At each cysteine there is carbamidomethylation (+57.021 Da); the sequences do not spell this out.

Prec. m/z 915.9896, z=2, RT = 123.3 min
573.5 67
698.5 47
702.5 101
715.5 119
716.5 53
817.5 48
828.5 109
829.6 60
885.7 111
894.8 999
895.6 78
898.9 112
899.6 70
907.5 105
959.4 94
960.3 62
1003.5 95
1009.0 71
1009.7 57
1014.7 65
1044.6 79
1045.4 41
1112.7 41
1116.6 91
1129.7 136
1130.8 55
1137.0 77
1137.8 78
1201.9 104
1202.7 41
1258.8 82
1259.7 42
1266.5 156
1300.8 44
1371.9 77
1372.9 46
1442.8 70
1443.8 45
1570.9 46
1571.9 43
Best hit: (carb)-ARFIAILGEDELAQNK (fair)
Marked peaks: 573.5 is y5; 702.5 is y6; 817.5 is y7; 1003.5 is y9; 1116.6 is y10; 1300.8 is y12; 715.5 is b6; 828.5 is b7; 885.7 is b8; 1014.7 is b9; 1129.7 is b10; 1258.8 is b11; 1371.9 is b12; 1442.8 is b13; 1570.9 is b14; 698.5 is b6-NH3; 1112.7 is b10-NH3; 716.5 is b6 iso1; 829.6 is b7 iso1; 1130.8 is b10 iso1; 1259.7 is b11 iso1; 1372.9 is b12 iso1; 1443.8 is b13 iso1; 1571.9 is b14 iso1

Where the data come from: Sample from Bacillus subtilis subsp. subtilis str. 168. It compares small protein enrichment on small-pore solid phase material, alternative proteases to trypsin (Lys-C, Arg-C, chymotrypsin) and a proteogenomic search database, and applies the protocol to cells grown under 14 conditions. Sample conditions: strain: 168 trp+; material: cells; extract: Lys-C digest; method: LTQ Orbitrap Elite, CID. Digestion: trypsin. Note that fragmentation was by CID. Fragments were measured at unit resolution, so match them within 0.5 m/z.